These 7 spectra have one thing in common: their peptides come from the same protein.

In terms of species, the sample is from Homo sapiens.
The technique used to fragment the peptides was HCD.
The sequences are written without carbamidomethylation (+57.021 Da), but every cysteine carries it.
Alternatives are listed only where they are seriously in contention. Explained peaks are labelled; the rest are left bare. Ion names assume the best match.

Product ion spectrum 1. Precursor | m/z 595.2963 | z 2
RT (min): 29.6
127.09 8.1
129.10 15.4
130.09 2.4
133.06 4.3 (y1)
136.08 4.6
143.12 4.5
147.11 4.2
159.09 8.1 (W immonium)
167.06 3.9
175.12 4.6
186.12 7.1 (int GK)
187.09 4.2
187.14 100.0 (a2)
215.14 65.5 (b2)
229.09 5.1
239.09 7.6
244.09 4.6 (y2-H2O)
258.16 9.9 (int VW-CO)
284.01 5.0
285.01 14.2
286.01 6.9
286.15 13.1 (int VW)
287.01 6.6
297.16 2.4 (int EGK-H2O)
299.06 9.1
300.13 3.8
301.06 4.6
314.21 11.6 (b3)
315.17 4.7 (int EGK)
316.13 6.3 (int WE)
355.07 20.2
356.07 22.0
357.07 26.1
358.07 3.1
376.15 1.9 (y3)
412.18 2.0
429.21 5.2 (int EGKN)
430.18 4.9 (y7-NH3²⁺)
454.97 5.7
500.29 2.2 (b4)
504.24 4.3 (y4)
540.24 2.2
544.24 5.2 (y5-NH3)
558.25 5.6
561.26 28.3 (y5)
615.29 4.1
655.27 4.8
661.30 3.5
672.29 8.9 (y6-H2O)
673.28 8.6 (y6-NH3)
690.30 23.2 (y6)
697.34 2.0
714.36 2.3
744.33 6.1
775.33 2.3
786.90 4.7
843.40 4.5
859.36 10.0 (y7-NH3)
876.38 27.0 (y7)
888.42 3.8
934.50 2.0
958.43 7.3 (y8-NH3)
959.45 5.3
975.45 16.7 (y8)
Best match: TIVWEGKNEN
Reliability: 0.99
Next best: none

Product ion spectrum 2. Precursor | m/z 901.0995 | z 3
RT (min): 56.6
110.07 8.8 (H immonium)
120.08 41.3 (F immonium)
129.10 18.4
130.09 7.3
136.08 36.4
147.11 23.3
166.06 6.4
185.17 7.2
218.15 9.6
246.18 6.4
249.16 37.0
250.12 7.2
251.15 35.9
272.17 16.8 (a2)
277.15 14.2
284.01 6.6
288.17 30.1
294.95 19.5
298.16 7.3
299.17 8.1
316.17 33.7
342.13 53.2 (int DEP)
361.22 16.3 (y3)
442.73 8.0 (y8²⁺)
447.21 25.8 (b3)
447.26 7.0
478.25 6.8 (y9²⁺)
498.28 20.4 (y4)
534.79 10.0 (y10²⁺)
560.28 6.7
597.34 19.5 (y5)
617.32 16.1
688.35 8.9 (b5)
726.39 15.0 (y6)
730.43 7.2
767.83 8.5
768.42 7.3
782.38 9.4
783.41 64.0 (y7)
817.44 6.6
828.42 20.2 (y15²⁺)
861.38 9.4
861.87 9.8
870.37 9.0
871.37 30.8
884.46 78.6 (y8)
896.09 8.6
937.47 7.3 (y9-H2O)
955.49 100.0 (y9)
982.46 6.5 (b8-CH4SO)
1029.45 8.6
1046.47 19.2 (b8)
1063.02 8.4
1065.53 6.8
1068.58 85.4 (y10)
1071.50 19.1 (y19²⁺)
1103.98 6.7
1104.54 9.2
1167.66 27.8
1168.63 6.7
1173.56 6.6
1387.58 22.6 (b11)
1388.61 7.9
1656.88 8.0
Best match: WLM(+15.99)LQNDEPEDFVIATGEVHSVR
Reliability: 0.95
Next best: none

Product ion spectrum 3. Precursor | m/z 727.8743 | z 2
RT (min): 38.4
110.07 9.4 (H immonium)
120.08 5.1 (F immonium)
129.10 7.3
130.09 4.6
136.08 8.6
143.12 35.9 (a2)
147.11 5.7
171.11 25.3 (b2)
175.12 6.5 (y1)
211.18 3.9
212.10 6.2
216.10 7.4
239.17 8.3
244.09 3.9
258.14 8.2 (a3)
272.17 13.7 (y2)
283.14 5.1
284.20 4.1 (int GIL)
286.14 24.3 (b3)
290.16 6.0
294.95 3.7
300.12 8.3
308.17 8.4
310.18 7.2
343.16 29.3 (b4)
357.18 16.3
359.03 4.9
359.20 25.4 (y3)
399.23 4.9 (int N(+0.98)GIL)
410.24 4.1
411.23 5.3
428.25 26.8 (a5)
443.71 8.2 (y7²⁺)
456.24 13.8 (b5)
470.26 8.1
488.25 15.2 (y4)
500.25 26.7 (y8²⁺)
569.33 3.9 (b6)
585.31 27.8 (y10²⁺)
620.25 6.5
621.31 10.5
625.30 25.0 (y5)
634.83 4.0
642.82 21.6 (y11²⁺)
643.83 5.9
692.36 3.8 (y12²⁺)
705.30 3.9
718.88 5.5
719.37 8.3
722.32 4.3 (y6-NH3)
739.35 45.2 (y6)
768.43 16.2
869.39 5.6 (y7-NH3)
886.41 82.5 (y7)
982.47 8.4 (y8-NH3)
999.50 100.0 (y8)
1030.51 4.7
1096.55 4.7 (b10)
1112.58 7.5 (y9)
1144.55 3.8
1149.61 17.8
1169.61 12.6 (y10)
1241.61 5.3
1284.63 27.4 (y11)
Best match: AVN(+0.98)GILFNHESPR
Reliability: 0.99
Next best: none

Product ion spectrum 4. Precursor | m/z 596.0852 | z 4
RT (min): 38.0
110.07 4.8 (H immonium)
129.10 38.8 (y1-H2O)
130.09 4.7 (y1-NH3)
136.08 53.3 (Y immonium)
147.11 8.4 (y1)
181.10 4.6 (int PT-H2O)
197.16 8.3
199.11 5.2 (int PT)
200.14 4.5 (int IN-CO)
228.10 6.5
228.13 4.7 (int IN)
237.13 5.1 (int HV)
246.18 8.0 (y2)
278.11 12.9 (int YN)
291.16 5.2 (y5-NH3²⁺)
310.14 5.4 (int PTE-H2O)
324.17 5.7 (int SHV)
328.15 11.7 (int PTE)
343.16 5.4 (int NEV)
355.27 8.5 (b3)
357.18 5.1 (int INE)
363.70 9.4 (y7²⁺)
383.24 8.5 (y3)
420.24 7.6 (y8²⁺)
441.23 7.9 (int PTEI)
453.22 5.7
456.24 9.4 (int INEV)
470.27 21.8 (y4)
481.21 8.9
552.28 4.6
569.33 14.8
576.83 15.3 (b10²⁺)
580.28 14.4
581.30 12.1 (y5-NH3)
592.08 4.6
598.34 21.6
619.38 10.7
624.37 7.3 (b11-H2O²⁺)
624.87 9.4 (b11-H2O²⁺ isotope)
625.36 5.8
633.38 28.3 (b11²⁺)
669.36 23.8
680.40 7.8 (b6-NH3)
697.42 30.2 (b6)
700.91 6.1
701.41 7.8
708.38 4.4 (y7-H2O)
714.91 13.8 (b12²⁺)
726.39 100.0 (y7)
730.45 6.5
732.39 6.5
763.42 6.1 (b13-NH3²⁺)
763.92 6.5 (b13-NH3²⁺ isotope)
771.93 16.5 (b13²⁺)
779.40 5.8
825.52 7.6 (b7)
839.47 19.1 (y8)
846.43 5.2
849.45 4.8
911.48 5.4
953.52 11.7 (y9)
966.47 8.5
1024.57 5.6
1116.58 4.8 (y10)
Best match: KIINEVKPTEIYNLGAQSHVK
Reliability: 0.99
Next best: none

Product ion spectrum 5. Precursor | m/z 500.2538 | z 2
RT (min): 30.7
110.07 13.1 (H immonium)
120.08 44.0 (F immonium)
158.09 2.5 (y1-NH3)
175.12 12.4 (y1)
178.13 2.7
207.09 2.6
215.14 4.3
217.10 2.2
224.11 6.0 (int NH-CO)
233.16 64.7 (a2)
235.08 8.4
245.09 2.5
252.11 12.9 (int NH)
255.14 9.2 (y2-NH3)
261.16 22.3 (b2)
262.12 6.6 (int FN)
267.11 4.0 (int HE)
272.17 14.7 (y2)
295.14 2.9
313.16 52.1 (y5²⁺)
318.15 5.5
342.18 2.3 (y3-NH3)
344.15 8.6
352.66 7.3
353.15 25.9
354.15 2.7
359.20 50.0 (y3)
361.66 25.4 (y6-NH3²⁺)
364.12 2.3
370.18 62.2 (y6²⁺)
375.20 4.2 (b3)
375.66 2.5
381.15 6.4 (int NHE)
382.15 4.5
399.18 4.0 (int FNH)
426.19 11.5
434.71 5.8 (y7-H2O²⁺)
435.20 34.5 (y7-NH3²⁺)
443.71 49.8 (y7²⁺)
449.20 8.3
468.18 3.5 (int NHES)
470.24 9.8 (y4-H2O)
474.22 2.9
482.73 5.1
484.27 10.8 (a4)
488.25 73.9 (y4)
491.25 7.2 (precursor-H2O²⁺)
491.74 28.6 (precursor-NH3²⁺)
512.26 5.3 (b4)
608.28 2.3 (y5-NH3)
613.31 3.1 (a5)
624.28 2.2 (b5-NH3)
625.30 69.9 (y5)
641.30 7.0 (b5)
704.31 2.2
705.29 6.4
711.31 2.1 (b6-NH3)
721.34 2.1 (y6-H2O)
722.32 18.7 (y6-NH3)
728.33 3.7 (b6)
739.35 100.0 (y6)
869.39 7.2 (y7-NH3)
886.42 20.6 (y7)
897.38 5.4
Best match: LFNHESPR
Reliability: 0.99
Next best: none

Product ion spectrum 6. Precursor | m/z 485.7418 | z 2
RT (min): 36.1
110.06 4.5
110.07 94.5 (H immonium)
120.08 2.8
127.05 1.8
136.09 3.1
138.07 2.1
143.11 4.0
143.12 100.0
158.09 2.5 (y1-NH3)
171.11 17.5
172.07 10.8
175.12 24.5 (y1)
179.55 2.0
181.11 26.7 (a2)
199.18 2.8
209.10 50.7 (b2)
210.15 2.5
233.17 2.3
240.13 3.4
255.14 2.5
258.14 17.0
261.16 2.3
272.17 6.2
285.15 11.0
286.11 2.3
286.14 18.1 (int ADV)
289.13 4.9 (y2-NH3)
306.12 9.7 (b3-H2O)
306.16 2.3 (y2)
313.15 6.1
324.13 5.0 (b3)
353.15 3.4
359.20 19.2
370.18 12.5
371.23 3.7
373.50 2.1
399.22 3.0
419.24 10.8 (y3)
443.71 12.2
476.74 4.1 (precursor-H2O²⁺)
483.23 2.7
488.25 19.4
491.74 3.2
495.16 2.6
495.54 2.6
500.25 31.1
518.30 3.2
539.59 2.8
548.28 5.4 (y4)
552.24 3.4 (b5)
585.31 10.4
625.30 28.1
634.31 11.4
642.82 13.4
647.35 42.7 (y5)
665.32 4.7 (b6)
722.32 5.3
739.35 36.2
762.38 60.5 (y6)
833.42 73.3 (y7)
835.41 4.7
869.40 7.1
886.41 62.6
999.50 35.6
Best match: HADVELMR
Reliability: 0.99
Next best: none

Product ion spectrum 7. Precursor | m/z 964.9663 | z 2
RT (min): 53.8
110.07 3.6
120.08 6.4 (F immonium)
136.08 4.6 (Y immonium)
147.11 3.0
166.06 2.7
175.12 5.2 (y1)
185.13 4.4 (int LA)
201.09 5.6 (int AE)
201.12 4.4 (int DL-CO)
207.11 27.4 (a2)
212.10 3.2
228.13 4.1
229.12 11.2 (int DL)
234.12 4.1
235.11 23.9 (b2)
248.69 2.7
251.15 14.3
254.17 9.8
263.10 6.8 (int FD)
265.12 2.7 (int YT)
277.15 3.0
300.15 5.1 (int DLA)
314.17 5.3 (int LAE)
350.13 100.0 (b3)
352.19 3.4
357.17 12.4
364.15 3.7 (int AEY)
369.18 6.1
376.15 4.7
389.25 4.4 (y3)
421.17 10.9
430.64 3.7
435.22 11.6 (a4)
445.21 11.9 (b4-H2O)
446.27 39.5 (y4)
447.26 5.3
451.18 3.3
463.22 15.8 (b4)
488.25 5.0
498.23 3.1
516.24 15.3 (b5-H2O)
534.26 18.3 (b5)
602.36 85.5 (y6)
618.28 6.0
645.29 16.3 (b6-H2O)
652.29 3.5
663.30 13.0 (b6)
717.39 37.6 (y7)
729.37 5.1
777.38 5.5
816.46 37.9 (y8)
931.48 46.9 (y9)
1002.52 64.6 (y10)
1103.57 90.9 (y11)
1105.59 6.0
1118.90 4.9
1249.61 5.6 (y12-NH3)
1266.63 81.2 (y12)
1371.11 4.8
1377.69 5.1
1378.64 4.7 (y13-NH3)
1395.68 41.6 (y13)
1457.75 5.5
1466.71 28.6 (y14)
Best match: SFDLAEYTADVDGVGTLR
Reliability: 0.99
Next best: none

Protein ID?
GDP-mannose 4,6 dehydratase (GMDS, O60547).

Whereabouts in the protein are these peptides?
KIINEVKPTEIYNLGAQSHVK (95-115), SFDLAEYTADVDGVGTLR (117-134), AVNGILFNHESPR (201-213), LFNHESPR (206-213), WLMLQNDEPEDFVIATGEVHSVR (260-282), TIVWEGKNEN (295-304), HADVELMR (360-367).

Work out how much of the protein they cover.
Coverage = 93/372 residues = 25%.